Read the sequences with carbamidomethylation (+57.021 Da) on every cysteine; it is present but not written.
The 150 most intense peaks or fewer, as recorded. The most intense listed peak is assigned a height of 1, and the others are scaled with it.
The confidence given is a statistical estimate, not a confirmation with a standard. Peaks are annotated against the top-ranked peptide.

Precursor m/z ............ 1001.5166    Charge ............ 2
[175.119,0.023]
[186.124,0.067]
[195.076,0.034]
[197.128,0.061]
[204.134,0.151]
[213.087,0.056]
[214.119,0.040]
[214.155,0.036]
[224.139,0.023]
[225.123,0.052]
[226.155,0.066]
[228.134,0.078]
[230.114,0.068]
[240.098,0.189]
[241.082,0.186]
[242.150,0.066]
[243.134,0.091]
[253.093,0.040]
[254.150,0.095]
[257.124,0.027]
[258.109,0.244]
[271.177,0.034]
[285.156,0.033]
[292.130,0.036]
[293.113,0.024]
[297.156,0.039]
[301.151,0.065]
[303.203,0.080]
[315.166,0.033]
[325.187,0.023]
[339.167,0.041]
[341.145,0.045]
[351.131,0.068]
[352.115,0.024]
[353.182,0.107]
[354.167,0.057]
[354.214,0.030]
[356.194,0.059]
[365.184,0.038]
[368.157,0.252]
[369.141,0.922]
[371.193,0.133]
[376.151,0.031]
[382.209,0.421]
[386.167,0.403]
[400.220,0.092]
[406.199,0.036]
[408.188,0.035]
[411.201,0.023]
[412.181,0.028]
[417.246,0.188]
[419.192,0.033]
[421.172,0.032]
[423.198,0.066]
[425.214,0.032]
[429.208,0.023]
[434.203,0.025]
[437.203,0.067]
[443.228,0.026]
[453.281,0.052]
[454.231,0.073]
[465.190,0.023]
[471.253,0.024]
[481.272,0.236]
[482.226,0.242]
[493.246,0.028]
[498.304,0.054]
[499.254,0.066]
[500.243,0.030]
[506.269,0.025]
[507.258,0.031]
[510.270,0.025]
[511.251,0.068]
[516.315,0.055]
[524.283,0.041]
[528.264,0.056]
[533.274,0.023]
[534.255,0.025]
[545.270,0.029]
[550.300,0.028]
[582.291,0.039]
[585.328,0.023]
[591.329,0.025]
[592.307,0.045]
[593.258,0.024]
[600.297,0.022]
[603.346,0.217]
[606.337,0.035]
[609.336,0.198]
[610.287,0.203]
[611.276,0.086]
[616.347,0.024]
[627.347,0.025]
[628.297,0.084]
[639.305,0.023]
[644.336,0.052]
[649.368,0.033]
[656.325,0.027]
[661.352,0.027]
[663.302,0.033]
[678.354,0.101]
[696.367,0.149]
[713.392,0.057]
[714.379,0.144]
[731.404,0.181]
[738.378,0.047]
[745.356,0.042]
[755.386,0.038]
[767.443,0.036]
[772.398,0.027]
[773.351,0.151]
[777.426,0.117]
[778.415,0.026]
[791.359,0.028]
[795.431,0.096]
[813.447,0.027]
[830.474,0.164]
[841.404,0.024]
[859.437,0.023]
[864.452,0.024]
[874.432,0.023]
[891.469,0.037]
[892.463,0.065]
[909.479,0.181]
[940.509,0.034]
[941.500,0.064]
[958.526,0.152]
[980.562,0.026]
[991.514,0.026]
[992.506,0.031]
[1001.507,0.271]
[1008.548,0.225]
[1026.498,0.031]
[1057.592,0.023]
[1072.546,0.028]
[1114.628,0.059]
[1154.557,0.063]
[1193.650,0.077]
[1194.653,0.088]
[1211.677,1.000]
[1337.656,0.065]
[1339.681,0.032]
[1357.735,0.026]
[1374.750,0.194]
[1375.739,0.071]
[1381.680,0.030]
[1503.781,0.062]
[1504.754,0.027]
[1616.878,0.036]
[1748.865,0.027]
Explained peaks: 1211.677 y12 | 369.141 b3-17 | 382.209 int PGVQ | 386.167 b3 | 368.157 b3-18 | 258.109 b2 | 482.226 b4-17 | 603.346 y6 | 610.287 b5-18 | 609.336 int PGVQVQ | 1374.750 y13 | 240.098 b2-18 | 417.246 y4 | 241.082 b2-17 | 731.404 y7 | 830.474 y8 | 958.526 y9 | 773.351 b6-18 | 204.134 y2 | 714.379 y7-17 | 371.193 int EQL | 353.182 int EQL-18 | 254.150 int PGV | 400.220 y4-17 | 243.134 int LE | 1194.653 y12-17 | 628.297 b5 | 303.203 y3 | 228.134 int VQ | 230.114 a2 | 186.124 y2-18 | 242.150 int QL | 499.254 b4 | 301.151 int SVN | 941.500 y9-17 | 1154.557 b10-18 | 1503.781 y14 | 356.194 int QVQ | 1114.628 y11 | 713.392 y7-18 | 516.315 y5 | 225.123 int LE-18 | 214.119 int VN | 297.156 int VQS-18 | 214.155 int QL-28 | 406.199 int LEY | 1616.878 y15 | 606.337 y12^2 | 315.166 int VQS | 285.156 int GVQ | 1026.498 b9-18 | 992.506 precursor-18^2 | 1381.680 b12-18 | 791.359 b6 | 813.447 y8-17 | 443.228 int QVQS | 534.255 int QLEY | 864.452 y16-17^2 | 471.253 y9-17^2 | 293.113 int EY | 1057.592 y10 | 429.208 int QSVN | 600.297 a5
Best match: QEQLEYPGVQVQSVNVGK
Confidence: 99%
PTMs: none | Molecular formula: C87H140N24O30 | Mass error: +1.0 ppm | Explained intensity: 65% | Backbone bonds with an ion: 15 of 17 | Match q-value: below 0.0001 | From protein: Hemocyanin/hexamerin middle domain-containing protein (g.40483, A0A1B6FND4) | Position in protein: 439-456 | Measured neutral mass: 2001.019 Da | Order taken from the database: Q1-E2, G17-K18

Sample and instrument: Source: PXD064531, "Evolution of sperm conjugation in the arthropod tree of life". Conditions of this sample: organism: Cuerna striata; material: spermatostyles (pooled from several males); extract: SDS-PAGE gel slice, in-gel tryptic digest; fraction: gel slice 2. For digestion, trypsin was used. The data come from Orbitrap Fusion Lumos.